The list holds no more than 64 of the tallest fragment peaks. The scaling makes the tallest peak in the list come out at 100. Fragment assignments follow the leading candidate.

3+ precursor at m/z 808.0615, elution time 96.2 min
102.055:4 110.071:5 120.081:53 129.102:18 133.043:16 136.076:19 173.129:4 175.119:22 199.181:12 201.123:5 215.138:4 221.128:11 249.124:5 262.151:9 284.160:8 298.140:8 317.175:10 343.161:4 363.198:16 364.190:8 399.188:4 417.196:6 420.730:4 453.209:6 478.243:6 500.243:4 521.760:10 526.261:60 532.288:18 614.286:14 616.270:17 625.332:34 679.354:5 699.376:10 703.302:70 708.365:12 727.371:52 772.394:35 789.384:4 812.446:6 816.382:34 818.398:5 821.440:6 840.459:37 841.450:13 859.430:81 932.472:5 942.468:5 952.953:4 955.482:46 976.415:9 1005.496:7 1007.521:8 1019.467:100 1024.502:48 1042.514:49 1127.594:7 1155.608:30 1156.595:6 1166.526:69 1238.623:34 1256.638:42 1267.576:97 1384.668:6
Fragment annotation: 175.12 is y1 +R, 262.15 is y2 +S, 363.20 is y3 +T, 526.26 is y4 +Y, 625.33 is y5 +V, 772.39 is y6 +F, 859.43 is y7 +S, 1019.47 is y8 +C(+57.02), 1166.53 is y9 +F, 1267.58 is y10 +T, 500.24 is b4, 614.29 is b5 +N, 727.37 is b6 +L, 364.19 is b6 2+, 840.46 is b7 +I, 420.73 is b7 2+, 955.48 is b8 +D, 478.24 is b8 2+, 1042.51 is b9 +S, 521.76 is b9 2+, 1155.61 is b10 +I, 1256.64 is b11 +T, 1024.50 is b9-H2O, 699.38 is a6, 173.13 is int(SI-CO), 201.12 is int(SI), 215.14 is int(IT), 221.13 is int(TF-CO), 249.12 is int(TF), 343.16 is int(VEN), 417.20 is int(DSIT), 102.06 is imm E, 120.08 is imm F, 133.04 is imm C(cam), 136.08 is imm Y
Assignment: DRVENLIDSITFC(+57.02)SFVYTSR, 0.99
Modifications: carbamidomethylation on C13
Mass error: -0.3 ppm
Intensity explained: 74%
Source protein: Male fertility factor kl5 (kl-5, Q5LJN5)
Protein positions: 3797-3816
Protein's organism: Drosophila melanogaster
Neutral mass: 2421.163 Da

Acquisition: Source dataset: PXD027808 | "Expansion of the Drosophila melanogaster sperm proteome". Sample: Drosophila melanogaster. Conditions of this sample: strain: w1118; material: sperm from seminal vesicles; time: 7 days old; medium: cornmeal medium. Proteolysis was carried out with trypsin. Note that the instrument was Q Exactive.